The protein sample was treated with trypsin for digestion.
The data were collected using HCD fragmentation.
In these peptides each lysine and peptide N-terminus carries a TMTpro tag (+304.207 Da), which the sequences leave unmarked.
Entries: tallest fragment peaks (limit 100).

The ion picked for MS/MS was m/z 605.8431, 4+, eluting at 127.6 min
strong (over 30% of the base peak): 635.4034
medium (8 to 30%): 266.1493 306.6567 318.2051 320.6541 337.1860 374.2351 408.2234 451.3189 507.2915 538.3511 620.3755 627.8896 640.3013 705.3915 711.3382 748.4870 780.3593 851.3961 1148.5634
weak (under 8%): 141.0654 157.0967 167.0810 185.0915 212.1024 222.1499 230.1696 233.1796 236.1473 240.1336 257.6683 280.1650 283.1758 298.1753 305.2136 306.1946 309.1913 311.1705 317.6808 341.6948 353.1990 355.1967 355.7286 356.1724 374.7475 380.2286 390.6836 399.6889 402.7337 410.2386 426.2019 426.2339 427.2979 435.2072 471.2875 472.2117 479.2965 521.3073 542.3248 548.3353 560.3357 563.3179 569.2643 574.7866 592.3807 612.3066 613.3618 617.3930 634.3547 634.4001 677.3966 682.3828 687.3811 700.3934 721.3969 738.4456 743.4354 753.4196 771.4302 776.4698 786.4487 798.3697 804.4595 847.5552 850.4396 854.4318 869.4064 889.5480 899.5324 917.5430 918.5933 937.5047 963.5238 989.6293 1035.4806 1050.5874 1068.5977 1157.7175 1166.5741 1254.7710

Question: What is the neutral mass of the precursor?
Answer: 2419.343 Da, the result of (m/z minus 1.00728) times 4.

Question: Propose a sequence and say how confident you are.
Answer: S(ph)PAASAPSLPPAAAVLPSK
Posterior probability: 99%
Runners-up: none close

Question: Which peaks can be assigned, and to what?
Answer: 635.40 -> y3, 318.21 -> y3++, 627.89 -> y10++, 538.35 -> y2, 408.22 -> internal PPAAA, 640.30 -> b3, 507.29 -> internal PPAAAV, 451.32 -> y1, 337.19 -> internal PPAA, 851.40 -> b6-H2O, 780.36 -> b5-H2O, 711.34 -> b4, 748.49 -> y4, 1148.56 -> b9-H2O, 266.15 -> internal PPA, 869.41 -> b6, 771.43 -> b6-H3PO4, 1166.57 -> b9, 542.32 -> b3-H3PO4, 472.21 -> b1, 471.29 -> b2-H3PO4, 613.36 -> b4-H3PO4, 167.08 -> internal PS-H2O, 185.09 -> internal PS, 280.17 -> internal PSL-H2O, 700.39 -> b5-H3PO4, 374.75 -> y4++, 1035.48 -> b8-H2O, 847.56 -> y5, 617.39 -> y3-H2O, 917.54 -> y17-H2O++, 1068.60 -> b9-H3PO4, 311.17 -> internal PAAA, 776.47 -> y13++, 563.32 -> internal PSLPPA, 569.26 -> b2, 798.37 -> b5, 157.10 -> internal PS-CO, 305.21 -> tag ion, 1157.72 -> y9, 918.59 -> y6, 612.31 -> a3, 410.24 -> internal PAAAV, 240.13 -> internal PAA, 298.18 -> internal PSL, 1254.77 -> y10, 989.63 -> y7